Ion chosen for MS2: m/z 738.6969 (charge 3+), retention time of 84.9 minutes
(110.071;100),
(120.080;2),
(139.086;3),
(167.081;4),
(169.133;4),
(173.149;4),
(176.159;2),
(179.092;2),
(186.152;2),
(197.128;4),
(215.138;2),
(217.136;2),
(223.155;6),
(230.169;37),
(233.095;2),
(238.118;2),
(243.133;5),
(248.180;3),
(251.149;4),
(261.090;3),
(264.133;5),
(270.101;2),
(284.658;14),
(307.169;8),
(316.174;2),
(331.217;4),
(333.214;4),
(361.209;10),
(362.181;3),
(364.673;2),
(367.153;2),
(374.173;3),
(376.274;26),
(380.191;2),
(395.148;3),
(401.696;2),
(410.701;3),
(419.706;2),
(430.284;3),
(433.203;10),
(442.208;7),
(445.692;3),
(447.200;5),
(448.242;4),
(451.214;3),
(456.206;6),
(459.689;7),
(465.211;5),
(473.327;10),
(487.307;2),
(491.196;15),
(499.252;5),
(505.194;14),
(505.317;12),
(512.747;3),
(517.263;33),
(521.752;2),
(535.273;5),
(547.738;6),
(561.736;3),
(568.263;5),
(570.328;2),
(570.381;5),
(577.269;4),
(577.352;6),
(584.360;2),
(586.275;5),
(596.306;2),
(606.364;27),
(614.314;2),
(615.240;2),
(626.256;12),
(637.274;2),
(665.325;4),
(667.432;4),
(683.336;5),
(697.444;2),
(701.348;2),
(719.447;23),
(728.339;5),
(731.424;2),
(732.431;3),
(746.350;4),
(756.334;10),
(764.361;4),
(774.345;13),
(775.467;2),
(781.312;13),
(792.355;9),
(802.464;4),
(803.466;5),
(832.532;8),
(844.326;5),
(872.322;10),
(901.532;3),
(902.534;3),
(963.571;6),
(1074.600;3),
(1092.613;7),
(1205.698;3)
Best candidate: (tmt)-MSS(ph)PC(cam)HIEMILTEK(tmt) [0.98]
Formula: C86[13C]8H159N20[15N]2O30PS3; Calculated mass: 2213.0701 Da; Mass error: -0.6 ppm; Matched intensity: 61%; Backbone bonds with an ion: 12 of 13; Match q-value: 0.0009; Measured neutral mass: 2213.069 Da; Cleavage: one end was not made by the enzyme
Peak identities: 110.071 [immonium H] | 197.128 [internal LT-H2O] | 215.138 [internal LT] | 223.155 [internal HI-CO] | 230.169 [whole tag] | 233.095 [internal EM-CO] | 243.133 [internal IE] | 251.149 [internal HI] | 261.090 [internal EM] | 333.214 [a1] | 361.209 [b1] | 362.181 [internal HIE-H2O] | 374.173 [internal IEM] | 376.274 [y1] | 380.191 [internal HIE] | 395.148 [internal PC(cam)H] | 448.242 [b2] | 456.206 [b6-H3PO4++] | 487.307 [y2-H2O] | 505.194 [b6++] | 505.317 [y2] | 512.747 [b7-H3PO4++] | 517.263 [b3-H3PO4] | 561.736 [b7++] | 577.269 [b8-H3PO4++] | 606.364 [y3] | 614.314 [b4-H3PO4] | 615.240 [b3] | 626.256 [b8++] | 637.274 [internal PC(cam)HIE] | 719.447 [y4] | 774.345 [b5-H3PO4] | 832.532 [y5] | 844.326 [a5] | 872.322 [b5] | 963.571 [y6] | 1074.600 [y7-H2O] | 1092.613 [y7] | 1205.698 [y8]

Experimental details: This sample is of Homo sapiens origin. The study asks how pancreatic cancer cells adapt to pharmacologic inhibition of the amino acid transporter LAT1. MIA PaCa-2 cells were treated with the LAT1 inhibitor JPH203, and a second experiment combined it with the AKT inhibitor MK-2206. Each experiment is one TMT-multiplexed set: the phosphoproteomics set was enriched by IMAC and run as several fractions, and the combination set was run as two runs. The sample was digested using trypsin. The spectra were recorded on Q Exactive.